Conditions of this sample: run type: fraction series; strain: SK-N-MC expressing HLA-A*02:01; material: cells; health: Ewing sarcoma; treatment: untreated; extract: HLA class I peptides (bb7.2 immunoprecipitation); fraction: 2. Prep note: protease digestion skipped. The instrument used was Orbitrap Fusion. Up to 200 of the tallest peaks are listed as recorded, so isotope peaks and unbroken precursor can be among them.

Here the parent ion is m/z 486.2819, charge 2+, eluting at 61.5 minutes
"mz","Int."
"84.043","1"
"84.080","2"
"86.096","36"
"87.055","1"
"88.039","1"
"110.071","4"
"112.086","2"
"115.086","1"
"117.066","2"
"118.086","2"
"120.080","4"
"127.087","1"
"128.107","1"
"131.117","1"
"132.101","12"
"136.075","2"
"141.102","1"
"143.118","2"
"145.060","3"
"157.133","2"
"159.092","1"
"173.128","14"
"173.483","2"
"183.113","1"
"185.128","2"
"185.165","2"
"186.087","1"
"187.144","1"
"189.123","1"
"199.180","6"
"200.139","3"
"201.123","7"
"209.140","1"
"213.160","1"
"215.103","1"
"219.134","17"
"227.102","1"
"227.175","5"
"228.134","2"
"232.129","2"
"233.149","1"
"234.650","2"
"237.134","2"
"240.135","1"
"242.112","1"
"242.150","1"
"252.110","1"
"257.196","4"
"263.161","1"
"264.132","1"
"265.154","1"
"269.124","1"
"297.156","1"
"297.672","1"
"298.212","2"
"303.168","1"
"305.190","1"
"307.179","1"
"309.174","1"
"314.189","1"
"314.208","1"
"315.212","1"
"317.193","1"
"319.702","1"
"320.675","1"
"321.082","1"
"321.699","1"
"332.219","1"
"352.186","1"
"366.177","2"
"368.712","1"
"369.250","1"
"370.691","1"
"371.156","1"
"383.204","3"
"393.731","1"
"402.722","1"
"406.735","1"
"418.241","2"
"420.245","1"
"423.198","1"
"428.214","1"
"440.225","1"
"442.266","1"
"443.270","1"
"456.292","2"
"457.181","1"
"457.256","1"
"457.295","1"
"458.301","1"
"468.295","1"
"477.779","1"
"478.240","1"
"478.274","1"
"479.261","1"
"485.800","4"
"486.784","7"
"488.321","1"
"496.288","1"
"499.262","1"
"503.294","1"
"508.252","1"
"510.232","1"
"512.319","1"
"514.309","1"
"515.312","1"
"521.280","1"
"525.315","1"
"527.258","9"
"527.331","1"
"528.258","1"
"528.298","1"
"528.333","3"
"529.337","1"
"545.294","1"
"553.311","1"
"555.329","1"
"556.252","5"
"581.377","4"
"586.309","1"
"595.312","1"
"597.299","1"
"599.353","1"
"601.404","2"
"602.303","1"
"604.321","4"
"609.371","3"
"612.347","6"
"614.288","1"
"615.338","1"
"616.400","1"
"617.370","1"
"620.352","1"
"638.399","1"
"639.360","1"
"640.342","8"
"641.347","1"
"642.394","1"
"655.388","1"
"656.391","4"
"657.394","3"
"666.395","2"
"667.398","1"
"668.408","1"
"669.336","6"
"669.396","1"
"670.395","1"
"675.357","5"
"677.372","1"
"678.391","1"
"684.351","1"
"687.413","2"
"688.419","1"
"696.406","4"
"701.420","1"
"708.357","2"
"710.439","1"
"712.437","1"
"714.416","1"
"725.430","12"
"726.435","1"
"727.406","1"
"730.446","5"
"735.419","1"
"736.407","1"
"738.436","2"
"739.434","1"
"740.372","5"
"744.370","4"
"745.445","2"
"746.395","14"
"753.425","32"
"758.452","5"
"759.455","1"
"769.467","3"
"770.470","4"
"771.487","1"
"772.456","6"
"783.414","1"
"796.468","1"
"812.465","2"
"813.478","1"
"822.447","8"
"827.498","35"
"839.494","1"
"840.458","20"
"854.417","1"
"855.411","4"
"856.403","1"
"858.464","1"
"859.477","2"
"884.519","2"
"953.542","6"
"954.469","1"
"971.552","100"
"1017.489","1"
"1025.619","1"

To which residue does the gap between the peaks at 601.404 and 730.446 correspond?
Spacing 129.042 -> glutamate (E), residue mass 129.043.

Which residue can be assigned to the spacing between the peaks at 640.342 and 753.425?
Peak-to-peak difference 113.083; matches leucine or isoleucine (L/I), residue mass 113.084.

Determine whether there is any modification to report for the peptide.
No modifications to list.

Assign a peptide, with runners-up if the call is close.
SGPERILSI (confident, 99%)

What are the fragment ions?
971.552 p, 86.096 imm. L/I, 827.498 y7, 753.425 b7, 840.458 b8, 219.134 y2, 725.430 a7, 132.101 y1, 527.258 b5, 822.447 b8-H2O, 640.342 b6, 201.123 y2-H2O, 612.347 a6, 730.446 y6, 696.406 PERILS internal, 145.060 b2, 609.371 PERIL internal, 383.204 PER internal, 117.066 a2, 601.404 y5, 884.519 y8, 812.465 a8, 112.086 imm. R-NH3, 314.208 y3-H2O, 332.219 y3, 440.225 GPER internal, 735.419 b7-H2O, 499.262 a5, 496.288 PERI internal, 712.437 y6-H2O, 371.156 b4, 84.043 imm. E-H2O, 510.232 b5-NH3, 528.258 b5 isotope, 320.675 b6(2+), 512.319 ERIL internal, 242.112 b3, 315.212 y3-H2O isotope, 641.347 b6 isotope, 264.132 b5(2+), 726.435 a7 isotope
Probable second peptide in the scan: SLLQAPARL, charge 2, m/z 484.80; its peaks: 442.266 b4, 456.292 y4, 527.331 y5, 655.388 y6